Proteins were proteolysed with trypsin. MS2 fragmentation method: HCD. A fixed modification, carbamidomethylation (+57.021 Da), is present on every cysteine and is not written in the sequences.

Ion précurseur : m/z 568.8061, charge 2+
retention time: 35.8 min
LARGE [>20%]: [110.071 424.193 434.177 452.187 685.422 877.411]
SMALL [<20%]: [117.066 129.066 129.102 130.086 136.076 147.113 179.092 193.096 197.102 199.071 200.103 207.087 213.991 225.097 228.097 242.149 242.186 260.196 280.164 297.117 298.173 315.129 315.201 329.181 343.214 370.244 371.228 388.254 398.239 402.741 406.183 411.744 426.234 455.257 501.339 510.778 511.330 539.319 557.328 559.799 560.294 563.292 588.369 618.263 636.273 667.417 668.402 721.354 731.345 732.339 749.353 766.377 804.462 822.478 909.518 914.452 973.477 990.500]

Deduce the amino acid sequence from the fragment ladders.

Precursor neutral mass is 1135.598 Da (m/z 568.8061, charge state 2+).

y series from the C-terminal end, starting value H2O + H+ (19.018):
y1 147.113: +128.095 = K
y2 260.196: +113.083 = L/I
y3 388.254: +128.058 = Q
y4 501.339: +113.085 = L/I
y5 588.369: +87.030 = S
y6 685.422: +97.053 = P
y7 822.478: +137.056 = H
y8 909.518: +87.040 = S
Subtract the last y ion from the whole peptide (MH+): 227.09 = unidentified residues

Series: b; read from: N-terminus; start: a proton (1.007):
b? 228.097: +227.090 = unidentified residues
b? 315.129: +87.032 = S
b? 452.187: +137.058 = H
b? 636.273: +184.086 = a mass that would fit P + S
b? 749.353: +113.080 = L/I
b? 877.411: +128.058 = Q
b? 990.500: +113.089 = L/I
Spacing between the final b ion and MH+ minus water: 128.09 = K

Partial sequence: [227.090]SHPSLQLK. Read L as L or I.

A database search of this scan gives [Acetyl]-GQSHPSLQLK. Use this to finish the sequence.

[Acetyl]-GQ accounts for the 227.090 gap (calc. 227.091).
Calculated mass 1135.599 Da; observed 1135.598 Da.

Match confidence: 99%
Assigned peaks:
| m/z | ion |
|---|---|
| 147.113 | y1 |
| 260.196 | y2 |
| 388.254 | y3 |
| 501.339 | y4 |
| 588.369 | y5 |
| 685.422 | y6 |
| 343.214 | y6^2 |
| 822.478 | y7 |
| 411.744 | y7^2 |
| 909.518 | y8 |
| 455.257 | y8^2 |
| 228.097 | b2 |
| 315.129 | b3 |
| 452.187 | b4 |
| 636.273 | b6 |
| 749.353 | b7 |
| 877.411 | b8 |
| 990.500 | b9 |
| 129.102 | y1-18 |
| 130.086 | y1-17 |
| 242.186 | y2-18 |
| 370.244 | y3-18 |
| 371.228 | y3-17 |
| 667.417 | y6-18 |
| 668.402 | y6-17 |
| 402.741 | y7-18^2 |
| 510.778 | y9-17^2 |
| 297.117 | b3-18 |
| 434.177 | b4-18 |
| 618.263 | b6-18 |
| 731.345 | b7-18 |
| 973.477 | b9-17 |
| 200.103 | a2 |
| 424.193 | a4 |
| 559.799 | precursor-18^2 |
| 560.294 | precursor-17^2 |
| 197.102 | int(SH-28) |
| 207.087 | int(SH-18) |
| 225.097 | int(SH) |
| 242.149 | int(LQ) |
| 280.164 | int(PSL-18) |
| 298.173 | int(PSL) |
| 329.181 | int(SLQ) |
| 426.234 | int(PSLQ) |
| 539.319 | int(PSLQL) |
| 110.071 | H immonium |